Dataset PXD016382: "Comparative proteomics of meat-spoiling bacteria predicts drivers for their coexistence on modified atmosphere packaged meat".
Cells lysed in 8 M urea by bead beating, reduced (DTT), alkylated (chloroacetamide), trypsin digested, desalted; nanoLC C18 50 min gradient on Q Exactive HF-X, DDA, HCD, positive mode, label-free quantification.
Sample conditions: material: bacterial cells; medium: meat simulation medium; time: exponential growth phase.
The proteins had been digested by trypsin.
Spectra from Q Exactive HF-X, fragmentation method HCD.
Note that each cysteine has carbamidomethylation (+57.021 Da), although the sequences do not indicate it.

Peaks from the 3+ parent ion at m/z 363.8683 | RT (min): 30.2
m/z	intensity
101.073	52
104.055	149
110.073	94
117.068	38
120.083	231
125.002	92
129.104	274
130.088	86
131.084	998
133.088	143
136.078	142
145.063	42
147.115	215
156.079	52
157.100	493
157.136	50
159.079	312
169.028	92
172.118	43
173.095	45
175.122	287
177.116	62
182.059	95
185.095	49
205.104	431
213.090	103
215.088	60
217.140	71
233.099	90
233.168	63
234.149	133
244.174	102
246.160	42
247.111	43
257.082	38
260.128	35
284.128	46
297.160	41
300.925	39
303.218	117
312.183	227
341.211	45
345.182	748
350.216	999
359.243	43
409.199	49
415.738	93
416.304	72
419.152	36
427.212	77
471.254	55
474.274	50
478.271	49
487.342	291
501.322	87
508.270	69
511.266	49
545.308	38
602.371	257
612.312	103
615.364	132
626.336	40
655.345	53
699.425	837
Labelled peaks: 175.122: y1 +R | 303.218: y2 +K | 416.304: y3 +I | 487.342: y4 +A | 244.174: y4^2+ | 602.371: y5 +D | 699.425: y6 +P | 350.216: y6^2+ | 415.738: y7^2+ +M | 159.079: b2 +SA | 260.128: b3 +T | 341.211: y6-18^2+ | 131.084: a2 | 173.095: int. AT | 185.095: int. PD-28 | 205.104: int. TM-28 | 213.090: int. PD | 215.088: int. TM-18 | 233.099: int. TM | 284.128: int. PDA | 104.055: Imm-M
First choice: SATMPDAIKR
ID confidence: 0.99
Monoisotopic mass: 1088.5648 Da; Precursor mass error: +16.7 ppm; Intensity explained: 54%; Cleavages seen: 8 of 9; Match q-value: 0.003; Peptide ends: one end was not made by the enzyme; Residues the ladder does not order: S1-A2